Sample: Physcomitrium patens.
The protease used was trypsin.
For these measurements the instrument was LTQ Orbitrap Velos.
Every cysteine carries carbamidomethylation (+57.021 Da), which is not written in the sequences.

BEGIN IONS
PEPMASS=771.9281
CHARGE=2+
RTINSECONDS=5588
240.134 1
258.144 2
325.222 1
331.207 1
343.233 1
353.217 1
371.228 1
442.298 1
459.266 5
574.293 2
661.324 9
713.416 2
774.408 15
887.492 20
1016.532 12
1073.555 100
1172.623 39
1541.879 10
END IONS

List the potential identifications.
IGSLVGELLSDVGQR
Conf.: 99%

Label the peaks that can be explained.
y4: 459.266
y5: 574.293
y6: 661.324
y7: 774.408
y8: 887.492
y9: 1016.532
y10: 1073.555
y11: 1172.623
b3: 258.144
b4: 371.228
b3-H2O: 240.134
b4-H2O: 353.217
a4: 343.233

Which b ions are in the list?
b3 and b4.

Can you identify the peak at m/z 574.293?
The peak at m/z 574.293 is the ion y5, which here means the last 5 residues (DVGQR), charge 1+.

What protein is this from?
Uncharacterized protein (LOC112293114, A9SI59), residues 87 to 101.